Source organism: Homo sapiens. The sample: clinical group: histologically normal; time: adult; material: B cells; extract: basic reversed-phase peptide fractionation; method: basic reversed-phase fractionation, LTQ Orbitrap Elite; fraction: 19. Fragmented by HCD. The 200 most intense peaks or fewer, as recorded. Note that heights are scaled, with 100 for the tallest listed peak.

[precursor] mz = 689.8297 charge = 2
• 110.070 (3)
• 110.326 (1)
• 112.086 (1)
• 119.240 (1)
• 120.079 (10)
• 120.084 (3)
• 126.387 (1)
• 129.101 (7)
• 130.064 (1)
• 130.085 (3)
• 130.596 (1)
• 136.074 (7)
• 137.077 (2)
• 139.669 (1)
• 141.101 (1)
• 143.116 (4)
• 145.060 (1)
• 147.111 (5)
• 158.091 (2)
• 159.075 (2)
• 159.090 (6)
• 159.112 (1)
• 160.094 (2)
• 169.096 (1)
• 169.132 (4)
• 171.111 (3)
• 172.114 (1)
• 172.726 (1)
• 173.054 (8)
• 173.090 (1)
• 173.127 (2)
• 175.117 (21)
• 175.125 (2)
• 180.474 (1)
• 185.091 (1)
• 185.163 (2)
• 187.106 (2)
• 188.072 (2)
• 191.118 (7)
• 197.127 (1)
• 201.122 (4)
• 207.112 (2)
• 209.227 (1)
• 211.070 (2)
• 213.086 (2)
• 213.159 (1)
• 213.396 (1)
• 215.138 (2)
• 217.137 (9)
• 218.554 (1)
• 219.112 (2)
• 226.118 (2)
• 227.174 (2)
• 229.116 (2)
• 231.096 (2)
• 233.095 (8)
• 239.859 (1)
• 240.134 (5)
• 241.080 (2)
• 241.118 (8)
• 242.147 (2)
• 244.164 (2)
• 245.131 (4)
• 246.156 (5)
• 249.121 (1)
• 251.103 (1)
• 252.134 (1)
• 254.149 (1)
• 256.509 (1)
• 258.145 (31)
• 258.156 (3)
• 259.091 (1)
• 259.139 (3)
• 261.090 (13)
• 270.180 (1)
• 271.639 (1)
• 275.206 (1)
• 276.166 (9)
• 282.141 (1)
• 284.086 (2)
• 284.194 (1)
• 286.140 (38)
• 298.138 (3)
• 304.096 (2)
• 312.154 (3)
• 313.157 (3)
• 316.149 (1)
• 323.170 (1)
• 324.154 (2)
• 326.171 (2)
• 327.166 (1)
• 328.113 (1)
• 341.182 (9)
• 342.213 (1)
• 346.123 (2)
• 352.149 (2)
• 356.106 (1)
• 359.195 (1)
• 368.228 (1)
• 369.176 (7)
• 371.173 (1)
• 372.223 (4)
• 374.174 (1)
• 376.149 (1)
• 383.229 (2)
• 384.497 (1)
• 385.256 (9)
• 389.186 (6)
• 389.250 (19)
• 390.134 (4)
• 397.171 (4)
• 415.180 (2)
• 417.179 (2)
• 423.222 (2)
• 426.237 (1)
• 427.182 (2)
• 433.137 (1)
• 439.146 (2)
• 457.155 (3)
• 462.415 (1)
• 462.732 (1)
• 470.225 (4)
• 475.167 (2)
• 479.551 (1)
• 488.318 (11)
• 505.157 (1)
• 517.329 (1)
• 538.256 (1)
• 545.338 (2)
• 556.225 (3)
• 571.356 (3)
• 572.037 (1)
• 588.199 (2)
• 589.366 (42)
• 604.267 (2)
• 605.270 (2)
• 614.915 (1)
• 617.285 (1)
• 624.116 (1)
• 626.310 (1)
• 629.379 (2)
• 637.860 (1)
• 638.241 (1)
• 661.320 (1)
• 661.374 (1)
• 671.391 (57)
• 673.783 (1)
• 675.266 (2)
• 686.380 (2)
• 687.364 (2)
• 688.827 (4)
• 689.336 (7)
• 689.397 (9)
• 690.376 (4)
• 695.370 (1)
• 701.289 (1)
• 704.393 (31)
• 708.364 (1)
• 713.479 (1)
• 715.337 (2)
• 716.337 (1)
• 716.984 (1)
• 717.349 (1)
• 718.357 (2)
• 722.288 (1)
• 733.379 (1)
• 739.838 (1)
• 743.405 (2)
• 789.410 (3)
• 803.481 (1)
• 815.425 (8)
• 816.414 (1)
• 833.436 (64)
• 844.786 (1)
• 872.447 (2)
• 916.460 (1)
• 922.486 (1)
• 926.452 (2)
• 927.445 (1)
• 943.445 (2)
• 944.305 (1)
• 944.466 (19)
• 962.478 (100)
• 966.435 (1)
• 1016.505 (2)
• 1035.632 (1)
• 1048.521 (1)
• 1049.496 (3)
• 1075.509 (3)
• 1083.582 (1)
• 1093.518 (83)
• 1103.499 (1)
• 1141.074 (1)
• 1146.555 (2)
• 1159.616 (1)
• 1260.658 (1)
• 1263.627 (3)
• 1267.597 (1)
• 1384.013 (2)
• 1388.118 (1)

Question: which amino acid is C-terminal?
Arginine, R.

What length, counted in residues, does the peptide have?
A total of 12 residues.

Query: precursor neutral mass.
1377.645 Da; that is (m/z − 1.00728) times 2.

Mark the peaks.
175.117 [y1 +R] | 276.166 [y2 +T] | 389.250 [y3 +L] | 488.318 [y4 +V] | 589.366 [y5 +T] | 704.393 [y6 +D] | 833.436 [y7 +E] | 962.478 [y8 +E] | 1093.518 [y9 +M] | 1263.627 [y11 +GL] | 173.054 [b2 +N[Deamidated]G] | 286.140 [b3 +L] | 417.179 [b4 +M] | 675.266 [b6 +EE] | 1103.499 [b10] | 158.091 [y1-NH3] | 258.156 [y2-H2O] | 259.139 [y2-NH3] | 372.223 [y3-NH3] | 571.356 [y5-H2O] | 686.380 [y6-H2O] | 687.364 [y6-NH3] | 815.425 [y7-H2O] | 816.414 [y7-NH3] | 944.466 [y8-H2O] | 1075.509 [y9-H2O] | 538.256 [y9-H2O²⁺] | 145.060 [a2] | 258.145 [a3] | 389.186 [a4] | 143.116 [internal-GL-CO] | 171.111 [internal-GL] | 173.127 [internal-TV-CO] | 185.163 [internal-VL-CO] | 197.127 [internal-LT-H2O] | 201.122 [internal-TV] | 213.159 [internal-VL] | 215.138 [internal-LT] | 217.137 [internal-LM-CO] | 231.096 [internal-EE-CO] | 233.095 [internal-ME-CO] | 241.080 [internal-EE-H2O] | 245.131 [internal-LM] | 259.091 [internal-EE] | 261.090 [internal-ME] | 298.138 [internal-DTV-H2O] | 316.149 [internal-DTV] | 328.113 [internal-EDT-H2O] | 346.123 [internal-EDT] | 374.174 [internal-LME] | 390.134 [internal-MEE] | 475.167 [internal-EEDT] | 505.157 [internal-MEED] | 112.086 [imm. R-NH3]

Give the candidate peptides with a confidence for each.
N[Deamidated]GLMEEDTVLTR (very high, 99%)

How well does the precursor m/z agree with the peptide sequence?
Since the calculated m/z is 689.8296, the error works out to +0.2 ppm.

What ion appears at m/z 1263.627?
Identity of m/z 1263.627: y11 - the last 11 residues (GLMEEDTVLTR), charge 1+.

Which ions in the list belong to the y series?
y1, y2, y3, y4, y5, y6, y7, y8, y9 and y11.

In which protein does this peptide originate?
BRCA1-A complex subunit RAP80 (UIMC1, Q96RL1), residues 525 to 536.